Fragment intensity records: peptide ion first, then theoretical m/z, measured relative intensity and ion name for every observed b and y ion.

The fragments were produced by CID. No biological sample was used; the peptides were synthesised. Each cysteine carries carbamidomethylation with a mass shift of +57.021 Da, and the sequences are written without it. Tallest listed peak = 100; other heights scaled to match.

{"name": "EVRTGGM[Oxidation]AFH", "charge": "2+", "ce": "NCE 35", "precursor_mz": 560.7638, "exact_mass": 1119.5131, "msms": [[229.118,1,"b2"],[300.659,1,"b6(2+)"],[303.145,14,"y2"],[318.134,2,"y6(2+)"],[374.176,9,"b7(2+)"],[374.182,9,"y3"],[385.219,5,"b3"],[409.695,3,"b8(2+)"],[446.708,6,"y8(2+)"],[483.229,5,"b9(2+)"],[486.267,4,"b4"],[496.243,100,"y9(2+)"],[521.218,8,"y4"],[543.289,34,"b5"],[578.239,2,"y5"],[600.310,2,"b6"],[635.261,4,"y6"],[736.308,10,"y7"],[747.345,5,"b7"],[818.383,22,"b8"],[892.409,3,"y8"],[965.451,92,"b9"],[991.478,1,"y9"]]}

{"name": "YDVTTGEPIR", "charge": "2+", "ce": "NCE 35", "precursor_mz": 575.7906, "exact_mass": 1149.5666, "msms": [[175.119,3,"y1"],[279.098,26,"b2"],[286.164,1,"y5(2+)"],[288.203,1,"y2"],[336.687,1,"y6(2+)"],[378.166,17,"b3"],[385.256,39,"y3"],[387.211,2,"y7(2+)"],[436.745,3,"y8(2+)"],[479.214,11,"b4"],[494.259,1,"y9(2+)"],[514.298,9,"y4"],[571.320,13,"y5"],[580.261,1,"b5"],[637.283,2,"b6"],[672.367,56,"y6"],[766.325,7,"b7"],[773.415,100,"y7"],[863.378,1,"b8"],[872.484,21,"y8"],[976.462,3,"b9"],[987.511,6,"y9"]]}

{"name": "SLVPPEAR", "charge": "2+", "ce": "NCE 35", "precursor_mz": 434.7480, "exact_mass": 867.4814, "msms": [[175.119,1,"y1"],[201.123,25,"b2"],[236.629,1,"y4(2+)"],[246.156,1,"y2"],[285.156,59,"y5(2+)"],[300.192,53,"b3"],[334.690,26,"y6(2+)"],[375.199,1,"y3"],[391.232,2,"y7(2+)"],[397.245,1,"b4"],[472.251,3,"y4"],[494.297,1,"b5"],[569.304,100,"y5"],[623.340,1,"b6"],[668.373,20,"y6"],[694.377,5,"b7"],[781.457,1,"y7"]]}

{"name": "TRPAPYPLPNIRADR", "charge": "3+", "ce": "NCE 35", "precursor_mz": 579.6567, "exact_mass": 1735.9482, "msms": [[175.119,9,"y1"],[178.108,1,"b3(2+)"],[181.095,1,"y3(2+)"],[213.627,1,"b4(2+)"],[258.156,14,"b2"],[259.146,2,"y4(2+)"],[262.153,3,"b5(2+)"],[290.146,1,"y2"],[315.688,1,"y5(2+)"],[343.685,2,"b6(2+)"],[355.209,1,"b3"],[361.183,3,"y3"],[372.709,1,"y6(2+)"],[392.211,8,"b7(2+)"],[421.236,10,"y7(2+)"],[426.246,4,"b4"],[448.753,2,"b8(2+)"],[497.279,1,"b9(2+)"],[517.284,4,"y4"],[523.299,3,"b5"],[526.304,13,"y9(2+)"],[554.301,1,"b10(2+)"],[607.836,1,"y10(2+)"],[630.368,1,"y5"],[656.362,28,"y11(2+)"],[686.362,26,"b6"],[688.893,4,"b12(2+)"],[691.881,11,"y12(2+)"],[724.412,3,"b13(2+)"],[740.407,73,"y13(2+)"],[744.411,1,"y6"],[781.926,100,"b14(2+)"],[818.458,1,"y14(2+)"],[841.464,5,"y7"],[896.499,9,"b8"],[954.548,1,"y8"],[993.552,1,"b9"],[1051.601,1,"y9"],[1107.595,1,"b10"],[1214.664,1,"y10"],[1220.679,1,"b11"],[1311.717,1,"y11"]]}

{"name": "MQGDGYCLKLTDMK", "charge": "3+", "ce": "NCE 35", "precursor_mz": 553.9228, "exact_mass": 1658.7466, "msms": [[197.094,1,"y3(2+)"],[247.618,1,"y4(2+)"],[260.106,10,"b2"],[278.153,22,"y2"],[304.160,1,"y5(2+)"],[317.128,1,"b3"],[368.207,1,"y6(2+)"],[393.180,1,"y3"],[432.155,2,"b4"],[489.176,1,"b5"],[494.228,1,"y4"],[504.764,2,"y8(2+)"],[527.228,2,"b9(2+)"],[583.770,1,"b10(2+)"],[586.296,1,"y9(2+)"],[607.312,1,"y5"],[614.807,9,"y10(2+)"],[634.294,1,"b11(2+)"],[652.240,1,"b6"],[672.320,4,"y11(2+)"],[691.808,46,"b12(2+)"],[700.831,100,"y12(2+)"],[735.407,2,"y6"],[757.328,4,"b13(2+)"],[764.860,17,"y13(2+)"],[812.270,1,"b7"],[848.491,1,"y7"],[925.354,1,"b8"],[1008.522,1,"y8"],[1053.449,1,"b9"],[1171.585,1,"y9"],[1228.606,1,"y10"],[1343.633,1,"y11"],[1400.655,1,"y12"]]}

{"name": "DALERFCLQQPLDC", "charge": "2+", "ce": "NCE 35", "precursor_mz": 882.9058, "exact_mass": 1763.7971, "msms": [[294.075,8,"y2"],[300.155,1,"b3"],[407.159,2,"y3"],[429.198,1,"b4"],[503.245,1,"b8(2+)"],[504.212,62,"y4"],[567.274,1,"b9(2+)"],[585.299,5,"b5"],[631.303,3,"b10(2+)"],[632.271,21,"y5"],[679.830,2,"b11(2+)"],[732.367,7,"b6"],[733.332,3,"y11(2+)"],[736.372,8,"b12(2+)"],[760.329,11,"y6"],[789.874,2,"y12(2+)"],[793.885,16,"b13(2+)"],[825.392,2,"y13(2+)"],[873.413,6,"y7"],[892.398,9,"b7"],[1005.482,21,"b8"],[1033.444,4,"y8"],[1133.541,44,"b9"],[1180.513,4,"y9"],[1261.599,100,"b10"],[1336.614,1,"y10"],[1358.652,1,"b11"],[1465.656,1,"y11"],[1471.736,9,"b12"],[1586.763,3,"b13"],[1649.777,1,"y13"]]}

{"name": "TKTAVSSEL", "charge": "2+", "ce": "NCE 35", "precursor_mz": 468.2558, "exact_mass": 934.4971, "msms": [[132.102,1,"y1"],[230.150,18,"b2"],[261.145,11,"y2"],[331.198,3,"b3"],[338.187,1,"b7(2+)"],[348.177,10,"y3"],[402.235,28,"b4"],[402.709,28,"b8(2+)"],[435.209,75,"y4"],[501.303,100,"b5"],[534.277,14,"y5"],[588.335,18,"b6"],[605.314,3,"y6"],[675.367,9,"b7"],[706.362,30,"y7"],[804.410,41,"b8"],[834.457,1,"y8"]]}

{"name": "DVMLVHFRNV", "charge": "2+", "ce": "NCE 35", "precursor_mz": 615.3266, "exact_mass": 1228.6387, "msms": [[215.103,8,"b2"],[232.129,2,"y2"],[336.682,8,"y5(2+)"],[346.143,33,"b3"],[348.181,1,"b6(2+)"],[386.217,4,"y6(2+)"],[388.230,13,"y3"],[442.759,16,"y7(2+)"],[459.227,37,"b4"],[499.766,15,"b8(2+)"],[508.279,50,"y8(2+)"],[535.299,42,"y4"],[556.787,37,"b9(2+)"],[557.813,47,"y9(2+)"],[558.296,47,"b5"],[672.358,100,"y5"],[695.354,20,"b6"],[771.426,55,"y6"],[842.423,10,"b7"],[884.510,18,"y7"],[998.524,7,"b8"],[1015.551,11,"y8"],[1112.567,1,"b9"],[1114.619,1,"y9"]]}

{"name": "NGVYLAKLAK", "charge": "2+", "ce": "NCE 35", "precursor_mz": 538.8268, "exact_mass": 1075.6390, "msms": [[172.072,5,"b2"],[218.150,2,"y2"],[271.140,36,"b3"],[322.229,1,"y6(2+)"],[331.234,6,"y3"],[373.713,2,"b7(2+)"],[403.760,10,"y7(2+)"],[430.255,1,"b8(2+)"],[434.203,5,"b4"],[453.295,11,"y8(2+)"],[459.329,6,"y4"],[481.805,14,"y9(2+)"],[530.366,100,"y5"],[547.287,1,"b5"],[618.325,3,"b6"],[643.450,21,"y6"],[746.420,2,"b7"],[806.513,94,"y7"],[859.504,5,"b8"],[905.582,3,"y8"],[930.541,11,"b9"],[962.603,2,"y9"]]}